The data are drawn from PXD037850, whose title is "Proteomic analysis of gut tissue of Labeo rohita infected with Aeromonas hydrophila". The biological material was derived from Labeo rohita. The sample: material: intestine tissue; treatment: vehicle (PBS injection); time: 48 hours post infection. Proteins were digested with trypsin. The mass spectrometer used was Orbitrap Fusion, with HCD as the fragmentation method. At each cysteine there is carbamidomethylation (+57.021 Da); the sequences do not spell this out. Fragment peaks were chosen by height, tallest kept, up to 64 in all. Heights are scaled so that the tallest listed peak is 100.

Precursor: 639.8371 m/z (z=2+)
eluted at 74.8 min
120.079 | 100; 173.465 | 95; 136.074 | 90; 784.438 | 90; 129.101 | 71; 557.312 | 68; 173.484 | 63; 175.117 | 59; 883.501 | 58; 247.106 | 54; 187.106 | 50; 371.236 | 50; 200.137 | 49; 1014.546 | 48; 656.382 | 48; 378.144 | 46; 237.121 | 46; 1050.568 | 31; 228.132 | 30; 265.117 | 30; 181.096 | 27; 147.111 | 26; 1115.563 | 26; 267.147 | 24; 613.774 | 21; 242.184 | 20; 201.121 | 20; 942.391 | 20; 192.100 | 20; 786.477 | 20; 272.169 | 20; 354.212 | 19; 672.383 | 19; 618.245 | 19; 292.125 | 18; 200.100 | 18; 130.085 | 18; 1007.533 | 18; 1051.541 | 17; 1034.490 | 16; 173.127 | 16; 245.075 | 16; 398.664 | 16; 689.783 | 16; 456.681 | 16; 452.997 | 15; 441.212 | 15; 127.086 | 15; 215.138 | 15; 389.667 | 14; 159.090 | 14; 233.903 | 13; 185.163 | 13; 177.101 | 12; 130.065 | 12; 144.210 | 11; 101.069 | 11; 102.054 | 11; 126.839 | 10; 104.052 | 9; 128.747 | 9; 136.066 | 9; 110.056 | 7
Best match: YTMVQVWPVR [99%]
PTMs: none
Formula: C60H91N15O14S
Calculated monoisotopic mass: 1277.6591 Da
Precursor error: +0.5 ppm
Intensity explained: 39%
Cleavages seen: 7 of 9
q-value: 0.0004
Protein match: H(+)-transporting two-sector ATPase (H4Q32_020190, A0ABQ8LFA2)
Species: Labeo rohita
Observed mass: 1277.660 Da
Assigned peaks:
175.117,y1
371.236,y3
557.312,y4
656.382,y5
784.438,y6
883.501,y7
1014.546,y8
265.117,b2
354.212,y3-NH3
247.106,b2-H2O
378.144,b3-H2O
237.121,a2
101.069,Q immonium
104.052,M immonium
136.074,Y immonium
159.090,W immonium